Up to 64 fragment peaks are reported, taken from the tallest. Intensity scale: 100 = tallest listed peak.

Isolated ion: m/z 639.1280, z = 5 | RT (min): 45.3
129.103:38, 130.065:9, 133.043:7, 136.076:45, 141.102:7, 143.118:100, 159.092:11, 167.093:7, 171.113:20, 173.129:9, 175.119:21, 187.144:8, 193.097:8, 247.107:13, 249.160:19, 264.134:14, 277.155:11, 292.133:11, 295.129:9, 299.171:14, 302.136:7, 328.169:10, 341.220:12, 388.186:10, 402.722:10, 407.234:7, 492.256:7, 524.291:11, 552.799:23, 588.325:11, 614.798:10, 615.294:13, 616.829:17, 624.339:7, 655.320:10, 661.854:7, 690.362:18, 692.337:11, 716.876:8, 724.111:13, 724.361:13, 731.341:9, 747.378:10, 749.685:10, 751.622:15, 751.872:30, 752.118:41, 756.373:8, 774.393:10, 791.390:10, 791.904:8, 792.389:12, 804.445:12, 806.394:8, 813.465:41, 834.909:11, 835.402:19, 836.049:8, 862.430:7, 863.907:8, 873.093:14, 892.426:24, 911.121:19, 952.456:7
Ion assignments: [(175.12, "y1 +R"), (813.47, "y7"), (407.23, "y7^2"), (552.80, "y9^2 +PH(cam)"), (588.33, "y10^2 +A"), (616.83, "y11^2 +G"), (690.36, "y12^2 +F"), (791.39, "y14^2 +SD"), (834.91, "y15^2 +S"), (892.43, "y16^2 +D"), (692.34, "y18^3 +YK"), (749.69, "y20^3 +GD"), (792.39, "y21^3 +K"), (835.40, "y22^3 +E"), (873.09, "y23^3 +L"), (171.11, "b2 +GL"), (299.17, "b3 +Q"), (143.12, "a2"), (249.16, "int YL-28"), (277.16, "int YL"), (136.08, "imm(Y)")]
Ranking:
1) GLQYLLEKGDYKDSSDFGAPH(cam)PQVQSVR: 70%
Observed mass: 3190.604 Da

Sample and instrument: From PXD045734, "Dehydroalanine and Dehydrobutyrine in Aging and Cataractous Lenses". Derived from Homo sapiens. Sample conditions: material: lens fiber cells; extract: urea-insoluble fraction; lens region: outer nucleus. Peptides were produced with trypsin as the protease. Acquired on Q Exactive with HCD.